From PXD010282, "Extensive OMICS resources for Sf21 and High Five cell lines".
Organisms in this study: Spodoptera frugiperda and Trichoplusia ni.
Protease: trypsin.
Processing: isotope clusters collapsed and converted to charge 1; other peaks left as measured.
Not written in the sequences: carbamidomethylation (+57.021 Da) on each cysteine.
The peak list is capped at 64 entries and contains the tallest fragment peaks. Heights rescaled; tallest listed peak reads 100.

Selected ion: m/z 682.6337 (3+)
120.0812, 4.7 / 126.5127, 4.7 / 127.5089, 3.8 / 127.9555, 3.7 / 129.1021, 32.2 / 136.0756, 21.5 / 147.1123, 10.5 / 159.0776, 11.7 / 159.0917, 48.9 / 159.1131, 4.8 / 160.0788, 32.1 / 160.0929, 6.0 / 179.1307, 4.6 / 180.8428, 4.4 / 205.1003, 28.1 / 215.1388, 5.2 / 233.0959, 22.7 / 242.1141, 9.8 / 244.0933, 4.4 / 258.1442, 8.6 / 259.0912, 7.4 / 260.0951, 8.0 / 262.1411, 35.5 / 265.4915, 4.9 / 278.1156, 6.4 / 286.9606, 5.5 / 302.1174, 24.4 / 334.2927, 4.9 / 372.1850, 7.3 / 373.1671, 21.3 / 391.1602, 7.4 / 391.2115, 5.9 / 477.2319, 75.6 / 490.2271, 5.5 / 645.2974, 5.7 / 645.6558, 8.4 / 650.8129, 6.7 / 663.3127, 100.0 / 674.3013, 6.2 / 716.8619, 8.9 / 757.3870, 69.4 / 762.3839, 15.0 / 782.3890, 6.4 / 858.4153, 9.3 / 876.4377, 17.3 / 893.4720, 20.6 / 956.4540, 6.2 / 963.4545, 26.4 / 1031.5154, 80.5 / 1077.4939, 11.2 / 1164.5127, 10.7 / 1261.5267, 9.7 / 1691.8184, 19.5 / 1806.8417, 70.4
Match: MTSAVDYNSNSNVWSQDK, confident, 99%
Bond coverage: 12 of 17
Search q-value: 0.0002
Precursor neutral mass: 2044.879 Da
Order not fixed by the main ion series: M1-T2, S3-A4, D6-N8, S15-Q16
Fragment annotation:
120.0812, 4.7 = ? / 126.5127, 4.7 = ? / 127.5089, 3.8 = ? / 127.9555, 3.7 = ? / 129.1021, 32.2 = y1-H2O / 136.0756, 21.5 = imm Y / 147.1123, 10.5 = y1 / 159.0776, 11.7 = internal SA / 159.0917, 48.9 = imm W / 159.1131, 4.8 = ? / 160.0788, 32.1 = ? / 160.0929, 6.0 = imm W 13C / 179.1307, 4.6 = ? / 180.8428, 4.4 = ? / 205.1003, 28.1 = a2 / 215.1388, 5.2 = ? / 233.0959, 22.7 = b2 / 242.1141, 9.8 = ? / 244.0933, 4.4 = internal QD / 258.1442, 8.6 = internal SAV / 259.0912, 7.4 = ? / 260.0951, 8.0 = ? / 262.1411, 35.5 = y2 / 265.4915, 4.9 = ? / 278.1156, 6.4 = internal YN / 286.9606, 5.5 = ? / 302.1174, 24.4 = b3-H2O / 334.2927, 4.9 = ? / 372.1850, 7.3 = y3-H2O / 373.1671, 21.3 = y3-NH3 / 391.1602, 7.4 = b4 / 391.2115, 5.9 = ? / 477.2319, 75.6 = y4 / 490.2271, 5.5 = b5 / 645.2974, 5.7 = y5-H2O / 645.6558, 8.4 = ? / 650.8129, 6.7 = ? / 663.3127, 100.0 = y5 / 674.3013, 6.2 = ? / 716.8619, 8.9 = ? / 757.3870, 69.4 = ? / 762.3839, 15.0 = y6 / 782.3890, 6.4 = ? / 858.4153, 9.3 = y7-H2O / 876.4377, 17.3 = y7 / 893.4720, 20.6 = ? / 956.4540, 6.2 = ? / 963.4545, 26.4 = y8 / 1031.5154, 80.5 = ? / 1077.4939, 11.2 = y9 / 1164.5127, 10.7 = y10 / 1261.5267, 9.7 = y11-NH3 / 1691.8184, 19.5 = ? / 1806.8417, 70.4 = ?